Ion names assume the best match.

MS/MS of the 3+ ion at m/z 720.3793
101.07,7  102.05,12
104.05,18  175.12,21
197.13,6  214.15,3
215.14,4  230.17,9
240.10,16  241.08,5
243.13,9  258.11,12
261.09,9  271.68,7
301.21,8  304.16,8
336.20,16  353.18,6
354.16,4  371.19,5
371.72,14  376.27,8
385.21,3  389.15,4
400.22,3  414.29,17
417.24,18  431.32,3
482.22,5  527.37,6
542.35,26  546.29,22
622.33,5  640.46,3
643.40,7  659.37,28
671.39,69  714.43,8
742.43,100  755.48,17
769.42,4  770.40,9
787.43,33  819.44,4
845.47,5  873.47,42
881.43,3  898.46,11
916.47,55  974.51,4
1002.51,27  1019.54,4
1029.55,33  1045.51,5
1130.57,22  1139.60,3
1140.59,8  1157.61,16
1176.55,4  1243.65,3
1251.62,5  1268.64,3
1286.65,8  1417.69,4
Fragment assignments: 175.12 y1 | 304.16 y2 | 417.24 y3 | 546.29 y4 | 659.37 y5 | 787.43 y6 | 916.47 y7 | 1029.55 y8 | 1157.61 y9 | 1286.65 y10 | 1417.69 y11 | 301.21 b1 | 414.29 b2 | 542.35 b3 | 671.39 b4 | 742.43 b5 | 873.47 b6 | 1002.51 b7 | 1130.57 b8 | 1243.65 b9 | 400.22 y3-NH3 | 769.42 y6-H2O | 770.40 y6-NH3 | 385.21 y6-H2O++ | 898.46 y7-H2O | 1139.60 y9-H2O | 1140.59 y9-NH3 | 1268.64 y10-H2O | 643.40 a4 | 714.43 a5 | 845.47 a6 | 974.51 a7 | 215.14 internal-LE-CO | 240.10 internal-QE-H2O | 243.13 internal-LE | 258.11 internal-QE | 261.09 internal-ME | 353.18 internal-LQE-H2O | 371.19 internal-LQE | 389.15 internal-MEQ | 101.07 imm. Q | 102.05 imm. E | 104.05 imm. M | 230.17 cleaved tag
Putative peptide: (tmt)-ALQEAMEQLEQLELER (0.99)
Error: +0.8 ppm | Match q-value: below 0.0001 | Taxon: Felis catus | Neutral mass: 2158.116 Da | Order taken from the database: none

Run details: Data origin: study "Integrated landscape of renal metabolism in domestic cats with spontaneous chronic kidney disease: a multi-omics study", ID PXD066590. Sample origin: Felis catus. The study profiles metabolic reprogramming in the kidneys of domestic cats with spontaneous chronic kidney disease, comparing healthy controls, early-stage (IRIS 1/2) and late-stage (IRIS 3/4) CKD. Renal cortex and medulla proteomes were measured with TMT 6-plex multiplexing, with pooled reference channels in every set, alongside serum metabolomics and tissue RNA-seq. Sample conditions: material: kidney cortex. Protease used: trypsin. What were the spectra measured on? Orbitrap Fusion Lumos.